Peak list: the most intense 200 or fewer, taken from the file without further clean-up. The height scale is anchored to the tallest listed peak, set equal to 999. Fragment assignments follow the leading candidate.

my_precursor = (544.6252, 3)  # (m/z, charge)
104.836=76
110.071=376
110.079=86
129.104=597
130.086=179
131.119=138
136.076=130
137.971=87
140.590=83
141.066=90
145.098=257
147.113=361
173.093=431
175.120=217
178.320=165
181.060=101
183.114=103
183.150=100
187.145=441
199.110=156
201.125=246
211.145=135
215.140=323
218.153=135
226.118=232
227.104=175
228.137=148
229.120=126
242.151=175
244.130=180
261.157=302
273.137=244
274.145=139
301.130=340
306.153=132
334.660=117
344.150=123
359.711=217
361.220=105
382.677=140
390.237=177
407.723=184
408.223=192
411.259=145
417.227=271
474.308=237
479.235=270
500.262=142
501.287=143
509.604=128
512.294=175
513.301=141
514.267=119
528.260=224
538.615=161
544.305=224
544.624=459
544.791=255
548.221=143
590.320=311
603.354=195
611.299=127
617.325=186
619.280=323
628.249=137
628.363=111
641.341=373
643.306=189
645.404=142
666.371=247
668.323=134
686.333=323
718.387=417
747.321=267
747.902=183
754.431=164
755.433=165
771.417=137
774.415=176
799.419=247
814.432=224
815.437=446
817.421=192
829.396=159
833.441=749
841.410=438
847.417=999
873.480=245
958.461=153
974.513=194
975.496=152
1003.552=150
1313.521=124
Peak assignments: {"147.113": "y1 +K", "218.153": "y2 +A", "145.098": "y3++ +A", "390.237": "y4 +T", "590.320": "y6 +AE", "359.711": "y7++ +K", "833.441": "y8 +N[Deamidated]", "417.227": "y8++", "1003.552": "y10 +GL", "666.371": "y14++", "747.902": "y15++ +Y", "301.130": "b2 +HY", "528.260": "b5 +GGL", "686.333": "b7 +TG", "799.419": "b8 +L", "129.104": "y1-H2O", "130.086": "y1-NH3", "201.125": "y2-NH3", "815.437": "y8-H2O", "408.223": "y8-H2O++", "611.299": "b6-H2O", "306.153": "b6-H2O++", "668.323": "b7-H2O", "334.660": "b7-H2O++", "273.137": "a2", "771.417": "a8", "538.615": "p-H2O+++", "544.624": "p+++", "226.118": "int TAA-H2O", "228.137": "int GGL", "244.130": "int TAA", "110.071": "H immonium", "136.076": "Y immonium"}
ID: HYGGLTGLN[Deamidated]KAETAAK
Confidence in the match: 99%
Other contenders: nothing close
Chemical formula: C71H114N20O24
Theoretical neutral mass: 1630.8315 Da
Explained intensity: 41%
Backbone bonds with an ion: 12 of 15
Order taken from the database: G3-L5, A11-E12

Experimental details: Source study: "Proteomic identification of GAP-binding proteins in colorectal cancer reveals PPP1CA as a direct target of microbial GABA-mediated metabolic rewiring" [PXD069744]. Species: Homo sapiens. Recorded for this sample: strain: RKO; material: cell lysate; health: colorectal cancer; treatment: vehicle (DMSO). Enzyme used for proteolysis: trypsin. MS instrument: Orbitrap Fusion Lumos | fragmentation: HCD.